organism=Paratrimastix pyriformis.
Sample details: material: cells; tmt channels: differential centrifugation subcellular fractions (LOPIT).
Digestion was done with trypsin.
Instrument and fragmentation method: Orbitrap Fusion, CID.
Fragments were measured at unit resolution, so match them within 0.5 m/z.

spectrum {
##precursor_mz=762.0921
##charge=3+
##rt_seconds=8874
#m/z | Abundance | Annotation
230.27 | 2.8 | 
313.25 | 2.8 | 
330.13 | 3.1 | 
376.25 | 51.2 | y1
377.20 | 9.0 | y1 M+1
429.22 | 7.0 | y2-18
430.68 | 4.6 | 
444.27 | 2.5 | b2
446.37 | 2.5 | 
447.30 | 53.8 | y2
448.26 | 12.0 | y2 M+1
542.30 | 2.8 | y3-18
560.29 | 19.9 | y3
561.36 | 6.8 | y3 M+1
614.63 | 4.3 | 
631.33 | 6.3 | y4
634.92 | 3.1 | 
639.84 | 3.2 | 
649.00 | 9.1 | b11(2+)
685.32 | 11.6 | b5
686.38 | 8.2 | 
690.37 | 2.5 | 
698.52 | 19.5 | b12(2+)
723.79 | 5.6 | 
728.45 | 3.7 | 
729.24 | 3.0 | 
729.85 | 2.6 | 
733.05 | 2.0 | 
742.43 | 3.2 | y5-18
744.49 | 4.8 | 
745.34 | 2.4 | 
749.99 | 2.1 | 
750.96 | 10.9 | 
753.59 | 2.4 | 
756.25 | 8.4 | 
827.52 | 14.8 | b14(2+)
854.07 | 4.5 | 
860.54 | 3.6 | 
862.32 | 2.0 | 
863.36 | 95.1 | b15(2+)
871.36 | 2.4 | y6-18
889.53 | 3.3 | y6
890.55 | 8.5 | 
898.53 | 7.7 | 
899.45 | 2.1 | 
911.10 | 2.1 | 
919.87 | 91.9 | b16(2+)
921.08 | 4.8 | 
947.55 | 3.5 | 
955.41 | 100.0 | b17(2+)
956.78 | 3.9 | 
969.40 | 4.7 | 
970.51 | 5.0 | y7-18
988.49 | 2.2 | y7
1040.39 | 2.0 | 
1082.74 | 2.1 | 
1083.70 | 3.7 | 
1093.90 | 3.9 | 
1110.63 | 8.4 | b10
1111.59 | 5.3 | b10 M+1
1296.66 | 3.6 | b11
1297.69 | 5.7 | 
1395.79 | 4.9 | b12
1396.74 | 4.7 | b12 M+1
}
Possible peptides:
  (+229.16)-VDGLAAPEGAWVEEALAK(+229.16) (very high, 99%)
Formula: C98[13C]8H168N22[15N]2O31 | Explained intensity: 79% | Protein match: Uncharacterized protein (PAPYR_9259, A0ABQ8UEF6) | Measured neutral mass: 2283.254 Da